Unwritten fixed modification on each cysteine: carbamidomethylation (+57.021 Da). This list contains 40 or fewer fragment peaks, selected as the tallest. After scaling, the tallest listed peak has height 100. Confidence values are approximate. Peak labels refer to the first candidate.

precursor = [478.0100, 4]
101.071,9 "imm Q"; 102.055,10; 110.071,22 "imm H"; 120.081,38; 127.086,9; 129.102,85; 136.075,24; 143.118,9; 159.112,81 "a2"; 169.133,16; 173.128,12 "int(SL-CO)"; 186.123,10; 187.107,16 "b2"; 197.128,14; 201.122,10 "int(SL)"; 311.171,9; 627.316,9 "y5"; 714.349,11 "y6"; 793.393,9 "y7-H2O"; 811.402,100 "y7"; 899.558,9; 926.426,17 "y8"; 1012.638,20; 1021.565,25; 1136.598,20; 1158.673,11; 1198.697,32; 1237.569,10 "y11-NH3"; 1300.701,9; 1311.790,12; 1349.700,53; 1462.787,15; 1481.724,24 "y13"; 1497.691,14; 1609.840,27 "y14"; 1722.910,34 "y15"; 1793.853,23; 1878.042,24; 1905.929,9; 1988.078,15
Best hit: SVLKNLQSLDPSHRISD
Estimated confidence: probable
Not ruled out: none found
PTMs: none
Mass error: +2.3 ppm
Explained intensity: 43%
Bonds covered: 7 of 16
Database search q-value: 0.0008
Protein match: Cholecystokinin (Cck, P09240)
Location: 78-94
Order not shown by the fragments: S1-V2, N5-L9, H13-D17

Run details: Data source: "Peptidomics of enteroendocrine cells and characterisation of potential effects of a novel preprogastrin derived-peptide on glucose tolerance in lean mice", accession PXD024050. Species of origin: Mus musculus. No digest: the peptides were measured without adding a protease. Instrument | Q Exactive.